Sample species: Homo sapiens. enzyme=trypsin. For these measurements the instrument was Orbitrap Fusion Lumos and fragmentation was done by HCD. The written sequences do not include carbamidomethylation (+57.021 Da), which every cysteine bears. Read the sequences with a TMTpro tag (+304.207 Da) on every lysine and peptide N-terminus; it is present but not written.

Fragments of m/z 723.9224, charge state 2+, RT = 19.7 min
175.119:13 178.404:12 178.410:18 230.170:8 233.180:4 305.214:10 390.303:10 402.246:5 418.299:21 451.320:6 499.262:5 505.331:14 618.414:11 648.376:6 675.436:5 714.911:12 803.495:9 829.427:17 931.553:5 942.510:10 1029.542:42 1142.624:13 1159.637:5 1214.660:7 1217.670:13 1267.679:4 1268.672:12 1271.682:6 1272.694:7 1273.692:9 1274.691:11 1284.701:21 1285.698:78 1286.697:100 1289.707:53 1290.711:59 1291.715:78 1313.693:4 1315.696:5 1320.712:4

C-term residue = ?
It is arginine (R).

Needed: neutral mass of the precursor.
1445.830 Da, calculated as (m/z − 1.00728) × 2.

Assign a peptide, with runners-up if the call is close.
LSIGQQNGGLR, high

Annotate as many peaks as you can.
1029.542 is y10 | 418.299 is b1 | 829.427 is y8 | 505.331 is b2 | 175.119 is y1 | 714.911 is precursor-H2O^2 | 618.414 is b3 | 942.510 is y9 | 305.214 is tag ion | 390.303 is a1 | 803.495 is b5 | 499.262 is y5-NH3 | 931.553 is b6 | 675.436 is b4 | 402.246 is y4 | 1159.637 is b9

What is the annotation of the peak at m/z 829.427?
The peak at m/z 829.427 is the ion y8, which here means the last 8 residues (GQQNGGLR), charge 1+.

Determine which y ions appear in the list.
y1, y4, y8, y9 and y10.